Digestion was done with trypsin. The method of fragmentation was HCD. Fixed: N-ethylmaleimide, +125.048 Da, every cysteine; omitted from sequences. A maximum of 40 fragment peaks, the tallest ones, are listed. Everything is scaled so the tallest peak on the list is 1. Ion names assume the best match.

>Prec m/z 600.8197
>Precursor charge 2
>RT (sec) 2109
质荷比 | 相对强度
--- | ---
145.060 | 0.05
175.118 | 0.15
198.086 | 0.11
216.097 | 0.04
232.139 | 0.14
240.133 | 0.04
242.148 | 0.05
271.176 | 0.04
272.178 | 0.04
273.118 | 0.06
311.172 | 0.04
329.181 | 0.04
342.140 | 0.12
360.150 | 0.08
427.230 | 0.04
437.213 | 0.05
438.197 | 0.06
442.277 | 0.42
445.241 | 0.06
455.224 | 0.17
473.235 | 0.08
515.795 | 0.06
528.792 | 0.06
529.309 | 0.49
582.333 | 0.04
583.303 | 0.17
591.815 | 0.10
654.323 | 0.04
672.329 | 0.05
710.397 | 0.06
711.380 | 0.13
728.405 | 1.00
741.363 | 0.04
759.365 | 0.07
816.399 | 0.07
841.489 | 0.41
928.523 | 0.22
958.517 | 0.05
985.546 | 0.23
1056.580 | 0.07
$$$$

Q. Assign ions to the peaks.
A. 145.060: b2; 175.118: y1; 198.086: b3-H2O; 216.097: b3; 232.139: y2; 242.148: int(LQ); 273.118: b4; 311.172: int(SLQ-H2O); 329.181: int(SLQ); 342.140: b5-H2O; 360.150: b5; 442.277: y4; 445.241: a6; 455.224: b6-H2O; 473.235: b6; 528.792: y11 2+; 529.309: y5; 582.333: y6-H2O; 591.815: p-H2O 2+; 654.323: b8-H2O; 672.329: b8; 710.397: y7-H2O; 711.380: y7-NH3; 728.405: y7; 741.363: b9-H2O; 759.365: b9; 841.489: y8; 928.523: y9; 985.546: y10; 1056.580: y11

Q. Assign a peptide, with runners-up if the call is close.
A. GSAGSLQASPIGR (prob. 99%)

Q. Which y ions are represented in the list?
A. y1, y2, y4, y5, y7, y8, y9, y10 and y11.

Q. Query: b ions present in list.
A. b2, b3, b4, b5, b6, b8 and b9.

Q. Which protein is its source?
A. Cyclin-dependent kinase 1 (Rt10032_c03g1496, A0A511KAW3, Rhodotorula toruloides), residues 435 to 447; the same sequence is also encoded elsewhere (other genes: 2).

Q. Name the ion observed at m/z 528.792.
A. The peak at m/z 528.792 comes from y11 2+, that is, the last 11 residues (AGSLQASPIGR), charge 2+.